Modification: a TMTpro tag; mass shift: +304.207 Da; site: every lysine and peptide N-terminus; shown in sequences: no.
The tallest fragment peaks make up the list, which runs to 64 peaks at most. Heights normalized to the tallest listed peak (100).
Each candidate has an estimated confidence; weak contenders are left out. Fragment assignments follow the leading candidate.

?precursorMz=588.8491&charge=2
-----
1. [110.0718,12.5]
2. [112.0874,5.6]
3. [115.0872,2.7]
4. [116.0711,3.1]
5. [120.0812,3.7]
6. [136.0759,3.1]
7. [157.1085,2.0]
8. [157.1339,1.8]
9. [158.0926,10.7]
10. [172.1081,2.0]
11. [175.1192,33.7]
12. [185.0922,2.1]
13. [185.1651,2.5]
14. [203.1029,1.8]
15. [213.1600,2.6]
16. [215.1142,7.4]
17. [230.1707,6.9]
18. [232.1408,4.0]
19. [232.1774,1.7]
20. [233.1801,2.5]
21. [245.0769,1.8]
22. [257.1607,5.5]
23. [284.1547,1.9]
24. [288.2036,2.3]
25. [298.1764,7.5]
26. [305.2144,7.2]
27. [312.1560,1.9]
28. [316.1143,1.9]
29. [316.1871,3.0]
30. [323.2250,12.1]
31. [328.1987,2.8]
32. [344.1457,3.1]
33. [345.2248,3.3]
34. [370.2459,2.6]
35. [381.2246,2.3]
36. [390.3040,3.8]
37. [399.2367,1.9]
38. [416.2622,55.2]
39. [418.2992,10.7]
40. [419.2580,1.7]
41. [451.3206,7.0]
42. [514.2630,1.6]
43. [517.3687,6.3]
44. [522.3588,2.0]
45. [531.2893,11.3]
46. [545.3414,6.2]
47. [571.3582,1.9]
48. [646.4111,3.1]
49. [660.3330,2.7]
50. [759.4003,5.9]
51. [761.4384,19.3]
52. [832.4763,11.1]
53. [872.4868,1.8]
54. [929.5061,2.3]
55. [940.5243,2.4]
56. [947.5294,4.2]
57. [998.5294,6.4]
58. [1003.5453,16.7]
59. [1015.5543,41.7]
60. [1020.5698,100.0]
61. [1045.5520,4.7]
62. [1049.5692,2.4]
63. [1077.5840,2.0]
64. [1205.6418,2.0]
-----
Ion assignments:
112.09	imm R-NH3
157.11	y1-H2O
158.09	y1-NH3
175.12	y1
215.11	y2-NH3
232.14	y2
305.21	tag ion
316.11	int. EDA
328.20	y3-NH3
344.15	int. VED
345.22	y3
390.30	a1
399.24	y4-NH3
416.26	y4
418.30	b1
514.26	y5-NH3
517.37	b2
531.29	y5
646.41	b3
660.33	y6
759.40	y7
761.44	b4
832.48	b5
Sequence: LVEDALGR (0.99)
Modified residues: only the fixed ones
Molecular formula: C45[13C]7H90N12[15N]2O16
Backbone bonds with an ion: 7 of 7
Organism: Homo sapiens
Measured neutral mass: 1175.684 Da

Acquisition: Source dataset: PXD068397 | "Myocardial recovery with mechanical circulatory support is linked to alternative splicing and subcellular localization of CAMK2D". Sample origin: Homo sapiens. The digesting enzyme was trypsin. Data acquired on Q Exactive HF-X. Where isotope peaks gave a fragment's charge, it was converted to its singly charged m/z.